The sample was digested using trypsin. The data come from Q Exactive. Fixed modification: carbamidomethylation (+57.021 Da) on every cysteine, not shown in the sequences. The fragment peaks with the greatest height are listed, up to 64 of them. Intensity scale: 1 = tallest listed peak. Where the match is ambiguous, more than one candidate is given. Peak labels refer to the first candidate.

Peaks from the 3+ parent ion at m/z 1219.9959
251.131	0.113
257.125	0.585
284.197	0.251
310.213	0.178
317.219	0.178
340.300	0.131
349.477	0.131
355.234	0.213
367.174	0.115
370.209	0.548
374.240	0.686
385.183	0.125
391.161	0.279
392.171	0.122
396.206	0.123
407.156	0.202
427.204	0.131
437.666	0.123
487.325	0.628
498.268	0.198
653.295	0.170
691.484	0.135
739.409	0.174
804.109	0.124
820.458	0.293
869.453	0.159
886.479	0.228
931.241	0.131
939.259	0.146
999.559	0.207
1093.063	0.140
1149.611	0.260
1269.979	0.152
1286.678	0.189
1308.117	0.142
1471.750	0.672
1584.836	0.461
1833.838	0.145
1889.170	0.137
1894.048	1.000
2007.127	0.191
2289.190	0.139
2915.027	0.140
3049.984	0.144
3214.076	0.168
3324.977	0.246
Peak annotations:
m/z 1894.05: y18
m/z 374.24: y4
m/z 1471.75: y14
m/z 487.33: y5
m/z 257.13: internal QQ
m/z 370.21: internal LGAQ
m/z 1584.84: y15
m/z 820.46: y8
m/z 391.16: internal NEF
m/z 1149.61: y11
m/z 284.20: b3
m/z 886.48: b8
m/z 355.23: b4
m/z 999.56: b9
m/z 407.16: internal YNE
m/z 2007.13: y19
m/z 1286.68: y12
m/z 310.21: internal PLV
m/z 317.22: y3
m/z 739.41: b7
m/z 869.45: b8-NH3
m/z 385.18: internal QQQ
m/z 367.17: internal QHT
Peptide candidates:
1. ILGAQQQFIVYNEFLPLVLGQHTIDAFDLGLGK	90%
Modifications: none
Monoisotopic mass: 3656.9607 Da
Mass error: +1.4 ppm
Matched intensity: 70%
Bond coverage: 15 of 32
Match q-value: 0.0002
Observed mass: 3656.966 Da
Order not shown by the fragments: I1-G3, V10-F14, P16-V18, G20-Q21, T23-D25, A26-D28, L31-K33